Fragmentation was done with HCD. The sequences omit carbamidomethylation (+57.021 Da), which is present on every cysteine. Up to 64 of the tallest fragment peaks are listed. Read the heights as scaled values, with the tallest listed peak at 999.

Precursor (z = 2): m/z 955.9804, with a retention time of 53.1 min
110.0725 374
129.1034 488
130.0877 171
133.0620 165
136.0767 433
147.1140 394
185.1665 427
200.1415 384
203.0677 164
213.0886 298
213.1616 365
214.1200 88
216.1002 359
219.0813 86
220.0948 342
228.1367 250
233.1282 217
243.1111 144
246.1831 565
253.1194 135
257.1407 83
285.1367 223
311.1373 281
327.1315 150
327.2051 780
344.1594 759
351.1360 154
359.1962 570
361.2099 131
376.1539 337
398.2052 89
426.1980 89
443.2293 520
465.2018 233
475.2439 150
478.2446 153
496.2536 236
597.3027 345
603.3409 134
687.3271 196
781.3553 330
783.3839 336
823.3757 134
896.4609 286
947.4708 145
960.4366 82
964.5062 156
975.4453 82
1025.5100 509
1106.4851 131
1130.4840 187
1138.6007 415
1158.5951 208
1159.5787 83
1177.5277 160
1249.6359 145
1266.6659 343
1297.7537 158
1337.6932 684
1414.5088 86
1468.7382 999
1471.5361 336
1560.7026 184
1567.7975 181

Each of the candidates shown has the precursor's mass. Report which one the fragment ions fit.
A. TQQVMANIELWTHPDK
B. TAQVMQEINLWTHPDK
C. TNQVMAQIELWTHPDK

C (TNQVMAQIELWTHPDK). The counts of b and y ions that match are 8 for A, 6 for B and 15 for C.

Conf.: 99%
Matched peaks:
147.1140: y1
359.1962: y3
496.2536: y4
597.3027: y5
783.3839: y6
896.4609: y7
1025.5100: y8
1138.6007: y9
1266.6659: y10
1337.6932: y11
1468.7382: y12
1567.7975: y13
216.1002: b2
344.1594: b3
443.2293: b4
129.1034: y1-H2O
130.0877: y1-NH3
478.2446: y4-H2O
1249.6359: y10-NH3
327.1315: b3-NH3
426.1980: b4-NH3
947.4708: prec-NH3 2+
200.1415: internal QV-CO
213.0886: internal PD
228.1367: internal QV
243.1111: internal NQ
110.0725: imm. H